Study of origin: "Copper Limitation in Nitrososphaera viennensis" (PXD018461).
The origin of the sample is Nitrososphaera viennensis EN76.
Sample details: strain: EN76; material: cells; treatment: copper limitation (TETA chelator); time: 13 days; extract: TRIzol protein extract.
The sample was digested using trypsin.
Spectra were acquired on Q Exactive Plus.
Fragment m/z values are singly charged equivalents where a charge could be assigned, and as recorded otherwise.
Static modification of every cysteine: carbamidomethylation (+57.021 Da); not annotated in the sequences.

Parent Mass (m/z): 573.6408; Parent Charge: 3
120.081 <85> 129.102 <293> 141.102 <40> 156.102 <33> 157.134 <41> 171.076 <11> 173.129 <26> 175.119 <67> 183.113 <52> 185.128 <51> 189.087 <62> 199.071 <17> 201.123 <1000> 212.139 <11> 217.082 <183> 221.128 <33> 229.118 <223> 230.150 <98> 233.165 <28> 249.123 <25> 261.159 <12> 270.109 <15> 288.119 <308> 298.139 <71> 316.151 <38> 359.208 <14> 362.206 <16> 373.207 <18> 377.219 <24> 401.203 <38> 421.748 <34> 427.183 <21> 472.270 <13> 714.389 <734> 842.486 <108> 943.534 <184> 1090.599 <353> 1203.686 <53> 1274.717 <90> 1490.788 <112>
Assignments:
175.119 y1
714.389 y6
842.486 y7
421.748 y7 2+
943.534 y8
472.270 y8 2+
1090.599 y9
1203.686 y10
1274.717 y11
1490.788 y13
229.118 b2
316.151 b3
298.139 b3-H2O
427.183 b4-H2O
201.123 a2
157.134 int. AI-CO
185.128 int. AI
189.087 int. SE-CO
199.071 int. SE-H2O
212.139 int. TK-H2O
217.082 int. SE
221.128 int. FT-CO
230.150 int. TK
233.165 int. IF-CO
249.123 int. FT
261.159 int. IF
270.109 int. SEA-H2O
288.119 int. SEA
359.208 int. FTK-H2O
362.206 int. IFT
377.219 int. FTK
401.203 int. LSEA
120.081 immonium F
Peptide call: DLSEAIFTKPNNTIR (99%)
Modified residues: none | Matched intensity: 90% | Backbone bonds with an ion: 9 of 14 | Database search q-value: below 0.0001 | Precursor neutral mass: 1717.901 Da